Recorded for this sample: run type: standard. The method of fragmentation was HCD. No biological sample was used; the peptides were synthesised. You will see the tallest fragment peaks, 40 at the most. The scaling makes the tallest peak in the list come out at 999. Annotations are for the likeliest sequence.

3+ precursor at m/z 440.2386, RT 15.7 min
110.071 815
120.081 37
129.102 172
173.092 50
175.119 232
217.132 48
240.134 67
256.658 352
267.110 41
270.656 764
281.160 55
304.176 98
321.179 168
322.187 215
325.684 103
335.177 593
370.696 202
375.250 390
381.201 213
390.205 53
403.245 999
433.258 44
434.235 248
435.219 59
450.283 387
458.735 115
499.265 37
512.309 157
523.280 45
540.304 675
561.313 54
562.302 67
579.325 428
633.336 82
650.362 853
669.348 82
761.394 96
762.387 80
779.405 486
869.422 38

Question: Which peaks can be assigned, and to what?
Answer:
- 175.119: y1
- 322.187: y2
- 450.283: y3
- 579.325: y4
- 650.362: y5
- 325.684: y5^2
- 779.405: y6
- 390.205: y6^2
- 458.735: y7^2
- 304.176: b2
- 403.245: b3
- 540.304: b4
- 270.656: b4^2
- 669.348: b5
- 335.177: b5^2
- 370.696: b6^2
- 869.422: b7
- 435.219: b7^2
- 499.265: b8^2
- 433.258: y3-17
- 217.132: y3-17^2
- 561.313: y4-18
- 562.302: y4-17
- 281.160: y4-18^2
- 633.336: y5-17
- 761.394: y6-18
- 381.201: y6-18^2
- 523.280: b4-17
- 375.250: a3
- 512.309: a4
- 434.235: precursor-18^3
- 267.110: int(HE)
- 110.071: imm(H)
- 120.081: imm(F)

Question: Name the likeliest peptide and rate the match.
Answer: RFVHEAEKFR, 0.99

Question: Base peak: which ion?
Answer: The ion observed at m/z 403.245 is b3. It represents the first 3 residues (RFV), charge 1+.

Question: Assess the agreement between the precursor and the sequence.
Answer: -0.2 ppm, based on a calculated m/z of 440.2387.